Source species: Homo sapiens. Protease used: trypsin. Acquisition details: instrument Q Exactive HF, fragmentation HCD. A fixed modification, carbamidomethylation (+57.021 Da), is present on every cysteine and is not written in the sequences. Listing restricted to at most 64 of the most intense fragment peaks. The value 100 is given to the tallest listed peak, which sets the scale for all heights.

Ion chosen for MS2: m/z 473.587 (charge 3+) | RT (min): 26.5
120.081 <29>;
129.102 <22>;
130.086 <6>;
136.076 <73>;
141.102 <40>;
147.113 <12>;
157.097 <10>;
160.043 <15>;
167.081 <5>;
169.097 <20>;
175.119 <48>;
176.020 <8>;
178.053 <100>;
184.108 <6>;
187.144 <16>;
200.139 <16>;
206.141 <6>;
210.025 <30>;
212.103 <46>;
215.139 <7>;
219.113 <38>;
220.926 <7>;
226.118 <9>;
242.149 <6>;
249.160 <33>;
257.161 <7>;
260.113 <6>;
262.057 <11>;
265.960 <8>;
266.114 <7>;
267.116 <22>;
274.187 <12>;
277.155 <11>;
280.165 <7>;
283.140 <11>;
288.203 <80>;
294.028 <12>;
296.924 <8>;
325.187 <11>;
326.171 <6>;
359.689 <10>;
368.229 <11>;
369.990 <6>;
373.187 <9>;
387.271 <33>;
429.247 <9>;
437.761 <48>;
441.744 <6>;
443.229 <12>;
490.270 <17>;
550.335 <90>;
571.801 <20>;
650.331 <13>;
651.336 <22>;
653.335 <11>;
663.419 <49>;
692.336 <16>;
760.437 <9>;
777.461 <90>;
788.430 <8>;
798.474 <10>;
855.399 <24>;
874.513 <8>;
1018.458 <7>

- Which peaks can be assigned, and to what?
  175.12 = y1 +R, 288.20 = y2 +L, 441.74 = y7²⁺, 490.27 = y8²⁺ +P, 571.80 = y9²⁺ +Y, 653.34 = y10²⁺ +Y, 277.16 = b2 +LY, 249.16 = a2, 692.34 = internal PPRPED, 136.08 = imm(Y)

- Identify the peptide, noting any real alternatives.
  1. LYYPPRPEDLR, confident, 99%

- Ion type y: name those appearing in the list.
  y1, y2, y7, y8, y9 and y10.

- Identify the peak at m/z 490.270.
  Ion: y8²⁺. m/z: 490.270. Corresponds to the last 8 residues (PPRPEDLR), charge 2+.

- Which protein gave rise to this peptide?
  Probable bifunctional dTTP/UTP pyrophosphatase/methyltransferase protein (ASMTL, O95671), residues 211 to 221.

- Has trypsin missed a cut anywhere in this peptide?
  Missed cleavages: none.